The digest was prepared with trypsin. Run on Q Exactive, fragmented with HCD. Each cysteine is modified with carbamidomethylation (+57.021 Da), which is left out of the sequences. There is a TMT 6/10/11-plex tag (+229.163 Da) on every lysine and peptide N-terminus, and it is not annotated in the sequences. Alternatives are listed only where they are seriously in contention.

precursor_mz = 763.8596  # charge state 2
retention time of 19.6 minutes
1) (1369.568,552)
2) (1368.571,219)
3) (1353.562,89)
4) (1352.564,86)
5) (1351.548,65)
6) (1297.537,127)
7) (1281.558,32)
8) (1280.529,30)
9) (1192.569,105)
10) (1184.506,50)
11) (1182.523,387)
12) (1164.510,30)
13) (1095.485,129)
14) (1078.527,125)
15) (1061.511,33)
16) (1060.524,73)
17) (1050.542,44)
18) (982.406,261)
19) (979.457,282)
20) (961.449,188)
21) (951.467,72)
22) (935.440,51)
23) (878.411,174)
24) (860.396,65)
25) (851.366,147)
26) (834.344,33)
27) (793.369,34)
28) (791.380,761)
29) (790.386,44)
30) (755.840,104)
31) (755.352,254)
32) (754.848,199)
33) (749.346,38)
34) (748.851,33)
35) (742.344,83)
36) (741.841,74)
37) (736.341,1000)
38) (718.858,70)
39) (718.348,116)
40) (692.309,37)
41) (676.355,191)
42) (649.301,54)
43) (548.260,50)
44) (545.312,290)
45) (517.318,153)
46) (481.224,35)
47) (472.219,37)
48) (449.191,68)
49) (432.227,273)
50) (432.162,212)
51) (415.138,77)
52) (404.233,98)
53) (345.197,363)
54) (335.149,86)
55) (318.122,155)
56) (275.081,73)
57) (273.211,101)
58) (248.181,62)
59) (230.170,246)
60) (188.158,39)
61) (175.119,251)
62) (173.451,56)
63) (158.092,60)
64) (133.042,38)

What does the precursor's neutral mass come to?
Using (m/z − 1.00728) × 2, the mass is 1525.705 Da.

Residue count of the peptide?
11 residues in total.

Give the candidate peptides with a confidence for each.
1) DSIMDSTVNCR [high]

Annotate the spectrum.
immonium C(cam) 133.042, y1-NH3 158.092, y1 175.119, intact tag 230.170, internal NC 275.081, y2-NH3 318.122, y2 335.149, b1 345.197, a2 404.233, y3-NH3 432.162, b2 432.227, y3 449.191, a3 517.318, b3 545.312, y4 548.260, y5 649.301, b4 676.355, y6 736.341, precursor-H2O^2 754.848, precursor-NH3^2 755.352, b5 791.380, y7-NH3 834.344, y7 851.366, b6-H2O 860.396, b6 878.411, a7 951.467, b7-H2O 961.449, b7 979.457, y8 982.406, b8-H2O 1060.524, b8 1078.527, y9 1095.485, y10-H2O 1164.510, y10 1182.523, b9 1192.569

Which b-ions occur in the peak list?
b1, b2, b3, b4, b5, b6, b7, b8 and b9.